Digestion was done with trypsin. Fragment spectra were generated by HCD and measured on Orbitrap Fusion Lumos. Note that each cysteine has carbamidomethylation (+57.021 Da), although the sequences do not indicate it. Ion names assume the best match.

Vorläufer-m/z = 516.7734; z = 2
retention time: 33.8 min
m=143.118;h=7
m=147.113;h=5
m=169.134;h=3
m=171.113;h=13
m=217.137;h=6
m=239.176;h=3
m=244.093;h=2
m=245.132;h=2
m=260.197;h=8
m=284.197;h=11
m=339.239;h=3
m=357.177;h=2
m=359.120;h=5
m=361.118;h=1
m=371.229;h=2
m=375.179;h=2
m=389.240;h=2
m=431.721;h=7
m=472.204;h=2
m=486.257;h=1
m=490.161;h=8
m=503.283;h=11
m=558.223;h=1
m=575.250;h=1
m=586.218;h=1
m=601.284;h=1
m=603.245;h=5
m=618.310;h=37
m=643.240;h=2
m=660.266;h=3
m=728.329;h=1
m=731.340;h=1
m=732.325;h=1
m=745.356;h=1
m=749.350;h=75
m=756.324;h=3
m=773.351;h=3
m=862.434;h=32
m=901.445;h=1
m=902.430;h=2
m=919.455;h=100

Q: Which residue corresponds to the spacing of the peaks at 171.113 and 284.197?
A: Gap of 113.084 observed, consistent with residue mass 113.084 for leucine or isoleucine (L/I).

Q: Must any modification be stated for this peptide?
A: No, none.

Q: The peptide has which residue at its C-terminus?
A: Lysine, i.e. K.

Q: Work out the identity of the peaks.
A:
y1+	147.11
y2+	260.20
y3+	389.24
y4+	503.28
y5+	618.31
y6+	749.35
y6++	375.18
y7+	862.43
y7++	431.72
y8+	919.46
b2+	171.11
b3+	284.20
b7+	773.35
y3-H2O+	371.23
y4-NH3+	486.26
y5-NH3+	601.28
y6-H2O+	731.34
y6-NH3+	732.33
y8-H2O+	901.45
y8-NH3+	902.43
b7-NH3+	756.32
a2+	143.12
a7+	745.36
internal-LM-CO	217.14
internal-NE	244.09
internal-LM	245.13
internal-NEI	357.18
internal-DNE	359.12
internal-MDN	361.12
internal-DNEI	472.20
internal-MDNE	490.16

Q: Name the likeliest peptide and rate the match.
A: LGLMDNEIK [near certain, 99%]

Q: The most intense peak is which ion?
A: m/z 919.455 is identified as y8+, representing the last 8 residues (GLMDNEIK), charge 1+.

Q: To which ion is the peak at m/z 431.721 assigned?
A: The m/z 431.721 peak is y7++, meaning the last 7 residues (LMDNEIK), charge 2+.

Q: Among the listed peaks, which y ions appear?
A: y1, y2, y3, y4, y5, y6, y7 and y8.